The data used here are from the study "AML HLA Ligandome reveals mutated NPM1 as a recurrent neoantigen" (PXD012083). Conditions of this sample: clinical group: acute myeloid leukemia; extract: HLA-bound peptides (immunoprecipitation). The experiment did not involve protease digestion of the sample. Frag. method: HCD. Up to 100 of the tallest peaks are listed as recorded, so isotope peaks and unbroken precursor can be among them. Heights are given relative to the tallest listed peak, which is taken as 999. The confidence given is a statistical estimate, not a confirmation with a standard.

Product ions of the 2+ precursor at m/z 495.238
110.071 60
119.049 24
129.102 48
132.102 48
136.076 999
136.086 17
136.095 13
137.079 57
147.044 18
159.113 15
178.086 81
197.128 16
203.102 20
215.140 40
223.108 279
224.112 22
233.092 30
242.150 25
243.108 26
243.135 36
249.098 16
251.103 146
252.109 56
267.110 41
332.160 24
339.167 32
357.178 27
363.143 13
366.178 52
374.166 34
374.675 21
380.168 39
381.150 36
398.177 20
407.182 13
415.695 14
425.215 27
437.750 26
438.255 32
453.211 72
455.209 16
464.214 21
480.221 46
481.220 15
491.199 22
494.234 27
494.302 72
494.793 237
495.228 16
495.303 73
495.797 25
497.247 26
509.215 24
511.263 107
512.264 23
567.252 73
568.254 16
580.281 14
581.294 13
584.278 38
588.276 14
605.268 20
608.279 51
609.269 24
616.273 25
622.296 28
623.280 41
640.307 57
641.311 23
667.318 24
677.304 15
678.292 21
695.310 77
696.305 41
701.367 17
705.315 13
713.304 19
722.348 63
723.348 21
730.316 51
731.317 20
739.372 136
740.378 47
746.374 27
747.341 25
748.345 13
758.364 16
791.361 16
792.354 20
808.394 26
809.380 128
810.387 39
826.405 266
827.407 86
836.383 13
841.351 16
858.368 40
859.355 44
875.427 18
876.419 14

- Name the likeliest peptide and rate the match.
  YSVEHNQL
ID confidence: 99%

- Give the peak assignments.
  110.071 -> imm(H), 132.102 -> y1+, 136.076 -> imm(Y), 137.079 -> imm(Y) 13C, 223.108 -> a2+, 224.112 -> a2+ 13C, 233.092 -> b2-H2O+, 242.150 -> y2-H2O+, 243.108 -> NQ internal, 243.135 -> y2-NH3+, 249.098 -> EH-H2O internal, 251.103 -> b2+, 252.109 -> HN internal, 267.110 -> EH internal, 332.160 -> b3-H2O+, 357.178 -> y3-NH3+, 363.143 -> EHN-H2O internal, 366.178 -> VEH internal, 380.168 -> HNQ internal, 381.150 -> EHN internal, 453.211 -> SVEH internal, 480.221 -> VEHN internal, 481.220 -> VEHN internal 13C, 511.263 -> y4+, 512.264 -> y4+ 13C, 588.276 -> a5+, 616.273 -> b5+, 622.296 -> y5-H2O+, 623.280 -> y5-NH3+, 640.307 -> y5+, 641.311 -> y5+ 13C, 722.348 -> y6-NH3+, 723.348 -> y6-NH3+ 13C, 730.316 -> b6+, 731.317 -> b6+ 13C, 739.372 -> y6+, 740.378 -> y6+ 13C, 808.394 -> y7-H2O+, 809.380 -> y7-NH3+, 810.387 -> y7-NH3+ 13C, 826.405 -> y7+, 827.407 -> y7+ 13C, 841.351 -> b7-NH3+, 858.368 -> b7+

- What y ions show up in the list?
  y1, y4, y5, y6 and y7.

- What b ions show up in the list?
  b2, b5, b6 and b7.

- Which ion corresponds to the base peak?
  The identity of the m/z 136.076 peak is imm(Y): the immonium ion of tyrosine.